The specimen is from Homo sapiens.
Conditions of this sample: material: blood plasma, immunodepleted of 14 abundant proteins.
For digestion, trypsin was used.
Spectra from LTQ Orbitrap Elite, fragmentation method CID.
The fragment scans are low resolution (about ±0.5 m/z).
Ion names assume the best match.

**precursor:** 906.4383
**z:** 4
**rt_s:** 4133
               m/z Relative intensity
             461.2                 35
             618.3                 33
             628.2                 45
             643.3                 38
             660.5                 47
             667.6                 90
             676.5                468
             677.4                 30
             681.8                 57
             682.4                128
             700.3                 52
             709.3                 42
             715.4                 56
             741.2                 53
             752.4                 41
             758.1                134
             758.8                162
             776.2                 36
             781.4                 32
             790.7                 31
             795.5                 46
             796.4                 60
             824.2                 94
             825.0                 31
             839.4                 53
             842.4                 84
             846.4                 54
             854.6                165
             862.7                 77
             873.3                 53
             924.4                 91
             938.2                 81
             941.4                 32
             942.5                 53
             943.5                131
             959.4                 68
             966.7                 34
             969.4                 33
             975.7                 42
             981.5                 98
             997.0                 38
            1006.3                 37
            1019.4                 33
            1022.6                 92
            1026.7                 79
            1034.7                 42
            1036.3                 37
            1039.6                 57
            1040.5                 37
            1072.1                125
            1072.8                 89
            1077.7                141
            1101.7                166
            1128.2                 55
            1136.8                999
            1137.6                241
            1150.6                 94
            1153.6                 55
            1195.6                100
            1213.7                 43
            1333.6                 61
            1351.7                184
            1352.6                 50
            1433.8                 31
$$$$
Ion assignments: y11++ 676.5; y5 682.4; y6 795.5; b21+++ 824.2; b14++ 842.4; y7 924.4; b25+++ 981.5; b17++ or y8-NH3 1022.6; y8 1039.6; y8 M+1 1040.5; b18++ 1072.1; b27+++ 1077.7; b28+++ 1101.7; b19++ 1136.8; b29+++ 1150.6; y9 1153.6; y11-H2O 1333.6; y11 1351.7; y11 M+1 1352.6
Candidate: KLC(cam)MAALKHQPQEFPTYVEPTNDEIC(cam)EAFR - near certain, 99%
Modified residues: carbamidomethylation on C3 and carbamidomethylation on C26
Chemical formula: C159H244N42O49S3
Error: +5.1 ppm
Backbone bonds with an ion: 11 of 29
Order not shown by the fragments: K1-F14, P15-V18, P20-T21, C26-E27